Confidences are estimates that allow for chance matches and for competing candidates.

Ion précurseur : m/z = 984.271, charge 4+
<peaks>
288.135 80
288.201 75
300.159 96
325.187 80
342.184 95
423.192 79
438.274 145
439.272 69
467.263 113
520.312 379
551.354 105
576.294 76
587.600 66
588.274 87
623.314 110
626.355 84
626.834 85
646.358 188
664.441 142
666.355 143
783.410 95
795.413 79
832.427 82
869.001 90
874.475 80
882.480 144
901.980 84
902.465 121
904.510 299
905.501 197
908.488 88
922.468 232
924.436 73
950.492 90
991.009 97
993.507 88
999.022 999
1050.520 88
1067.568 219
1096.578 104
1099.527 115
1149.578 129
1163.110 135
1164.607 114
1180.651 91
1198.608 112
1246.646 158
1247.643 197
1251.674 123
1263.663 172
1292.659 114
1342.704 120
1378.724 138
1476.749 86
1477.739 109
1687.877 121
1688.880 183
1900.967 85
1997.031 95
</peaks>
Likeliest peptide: IPNLLIN[Deamidated]GSSGIAVGMATNIPPHNLNEVVDAC[Carbamidomethyl]LHLLR
Probability: 80%
Could also be: none in contention
Precursor neutral mass: 3933.055 Da
Peak assignments: y(2) +LR = 288.20, y(7) = 882.48, y(9) +VD = 1096.58, y(15) 2+ = 901.98, y(16) 2+ +P = 950.49, y(17) +P = 1997.03, y(17) 2+ = 999.02, y(17) 3+ = 666.36, y(20) 2+ +TNI = 1163.11, y(21) 2+ +A = 1198.61, y(23) 2+ +GM = 1292.66, b(3) +IPN = 325.19, b(4) +L = 438.27, b(5) +L = 551.35, b(6) +I = 664.44, b(11) = 1067.57, b(12) +I = 1180.65, b(13) +A = 1251.67, b(9)-H2O = 905.50, b(10)-NH3 = 993.51, internal-VGM = 288.14

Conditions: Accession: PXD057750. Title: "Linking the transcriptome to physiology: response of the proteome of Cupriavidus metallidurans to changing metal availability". The sample material stems from Cupriavidus metallidurans CH34. The proteins were cleaved with trypsin. Fragmentation: HCD; instrument: Orbitrap Exploris 480.